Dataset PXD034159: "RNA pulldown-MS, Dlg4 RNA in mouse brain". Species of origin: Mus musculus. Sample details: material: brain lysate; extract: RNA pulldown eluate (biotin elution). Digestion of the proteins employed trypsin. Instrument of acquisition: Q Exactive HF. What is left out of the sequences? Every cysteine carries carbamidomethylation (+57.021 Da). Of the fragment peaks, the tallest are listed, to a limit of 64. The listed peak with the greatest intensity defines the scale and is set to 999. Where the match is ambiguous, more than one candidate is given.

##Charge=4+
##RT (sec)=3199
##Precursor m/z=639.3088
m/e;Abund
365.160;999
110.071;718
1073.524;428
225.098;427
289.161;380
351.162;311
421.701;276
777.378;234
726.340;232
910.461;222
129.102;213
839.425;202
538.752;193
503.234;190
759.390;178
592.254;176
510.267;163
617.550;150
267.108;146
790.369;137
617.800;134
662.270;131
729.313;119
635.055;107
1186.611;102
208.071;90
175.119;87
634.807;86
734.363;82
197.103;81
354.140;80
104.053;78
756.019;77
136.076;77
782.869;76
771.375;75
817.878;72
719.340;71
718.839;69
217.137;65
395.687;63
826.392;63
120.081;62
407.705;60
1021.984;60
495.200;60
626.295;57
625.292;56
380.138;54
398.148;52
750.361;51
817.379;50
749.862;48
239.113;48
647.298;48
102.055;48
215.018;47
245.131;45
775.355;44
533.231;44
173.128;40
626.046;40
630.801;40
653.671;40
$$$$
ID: SHENEAEALRGEIQSLKEEN[Deamidated]NR
Estimated probability: 85%
Mods: deamidation on N20 | Theoretical neutral mass: 2553.2055 Da | Share of listed intensity explained: 39% | Bond coverage: 11 of 21 | Taxon: Mus musculus | Order not shown by the fragments: N4-I13, E19-N20
Peak annotations: 102.055 (Imm-E), 110.071 (Imm-H), 175.119 (y1), 197.103 (a2), 225.098 (b2), 289.161 (y2), 354.140 (b3), 395.687 (y6²⁺), 533.231 (y4), 617.550 (y21⁴⁺), 617.800 (y21⁴⁺+i), 634.807 (p-H2O⁴⁺), 635.055 (p-NH3⁴⁺), 662.270 (y5), 718.839 (b13²⁺), 719.340 (b13²⁺+i), 734.363 (y19³⁺), 756.019 (b20³⁺), 777.378 (y20³⁺), 782.869 (b14²⁺), 790.369 (y6), 817.379 (b15-H2O²⁺), 817.878 (b15-NH3²⁺), 826.392 (b15²⁺)